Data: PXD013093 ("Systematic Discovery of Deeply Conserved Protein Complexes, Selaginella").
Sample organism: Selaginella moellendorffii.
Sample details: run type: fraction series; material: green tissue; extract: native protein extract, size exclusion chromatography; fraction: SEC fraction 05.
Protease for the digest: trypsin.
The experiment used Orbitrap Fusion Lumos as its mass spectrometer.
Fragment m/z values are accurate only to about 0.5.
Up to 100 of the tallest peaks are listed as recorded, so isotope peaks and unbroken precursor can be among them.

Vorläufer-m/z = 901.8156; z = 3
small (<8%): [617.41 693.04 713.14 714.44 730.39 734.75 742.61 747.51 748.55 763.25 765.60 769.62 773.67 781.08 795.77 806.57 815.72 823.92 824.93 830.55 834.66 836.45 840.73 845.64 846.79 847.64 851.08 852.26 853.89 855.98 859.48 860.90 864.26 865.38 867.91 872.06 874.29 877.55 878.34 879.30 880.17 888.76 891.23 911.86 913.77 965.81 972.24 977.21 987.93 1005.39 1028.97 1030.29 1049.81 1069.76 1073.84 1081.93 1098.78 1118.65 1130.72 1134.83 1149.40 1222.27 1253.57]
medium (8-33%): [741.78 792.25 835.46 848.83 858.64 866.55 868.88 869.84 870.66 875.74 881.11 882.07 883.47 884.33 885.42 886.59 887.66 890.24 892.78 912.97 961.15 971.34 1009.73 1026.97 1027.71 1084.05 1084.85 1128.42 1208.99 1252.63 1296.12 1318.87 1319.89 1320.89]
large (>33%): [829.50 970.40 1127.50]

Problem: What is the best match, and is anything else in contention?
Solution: LSSYSNIDGAITGTNGLKPTVLAPGEK
How sure: high
Not ruled out: none in contention

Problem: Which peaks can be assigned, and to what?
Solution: 741.78 [y15^2]; 792.25 [y16^2]; 848.83 [y17^2]; 912.97 [y19^2]; 970.40 [y20^2]; 1026.97 [y21^2]; 1084.05 [y22^2]; 1127.50 [y23^2]; 1208.99 [y24^2]; 1252.63 [y25^2]; 1296.12 [y26^2]

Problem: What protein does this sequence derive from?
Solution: Tripeptidyl-peptidase 2 (SELMODRAFT_74857, D8QMQ5), residues 1021 to 1047 (not unique: other genes encoding it, 1).

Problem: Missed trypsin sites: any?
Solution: No.